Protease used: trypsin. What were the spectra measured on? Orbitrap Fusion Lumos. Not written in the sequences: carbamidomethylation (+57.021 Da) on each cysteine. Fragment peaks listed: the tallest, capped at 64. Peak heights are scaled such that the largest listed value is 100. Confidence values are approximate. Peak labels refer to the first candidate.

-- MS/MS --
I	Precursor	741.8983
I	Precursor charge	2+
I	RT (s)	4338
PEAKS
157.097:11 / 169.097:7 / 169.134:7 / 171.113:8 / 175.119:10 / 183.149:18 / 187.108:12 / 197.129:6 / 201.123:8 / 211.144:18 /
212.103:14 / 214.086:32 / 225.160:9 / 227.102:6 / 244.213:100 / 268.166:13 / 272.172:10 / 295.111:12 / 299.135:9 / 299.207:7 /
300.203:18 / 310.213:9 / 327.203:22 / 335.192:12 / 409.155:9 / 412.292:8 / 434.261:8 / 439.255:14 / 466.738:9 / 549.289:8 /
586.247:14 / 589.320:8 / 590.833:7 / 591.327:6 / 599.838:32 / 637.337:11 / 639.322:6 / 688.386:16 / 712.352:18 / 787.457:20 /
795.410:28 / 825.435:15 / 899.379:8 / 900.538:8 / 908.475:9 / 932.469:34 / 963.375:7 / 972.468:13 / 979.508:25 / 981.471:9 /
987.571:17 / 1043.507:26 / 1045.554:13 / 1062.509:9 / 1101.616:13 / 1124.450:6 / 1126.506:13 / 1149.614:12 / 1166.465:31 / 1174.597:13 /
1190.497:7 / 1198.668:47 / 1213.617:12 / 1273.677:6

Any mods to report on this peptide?
Yes, this peptide has oxidation on M7.

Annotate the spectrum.
ion	m/z
y3	335.192
y4	434.261
y5	549.289
y6	712.352
y7	825.435
y8	972.468
y9	1043.507
y11	1213.617
b2	157.097
b4	327.203
y8-CH4SO	908.475
y9-CH4SO	979.508
y11-CH4SO	1149.614
a4	299.207

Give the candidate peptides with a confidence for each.
GVLGIAM[Oxidation]IYDVTSK
Assignment confidence: 99%

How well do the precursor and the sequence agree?
Against the calculated m/z of 741.8973, the error is +1.4 ppm.

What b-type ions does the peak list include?
b2 and b4.

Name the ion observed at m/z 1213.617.
The ion y11 gives the peak at m/z 1213.617; it corresponds to the last 11 residues (GIAMIYDVTSK), charge 1+.

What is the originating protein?
Rab family GTPase (EHI_127380, A0A8U0WQ04), residues 85 to 98.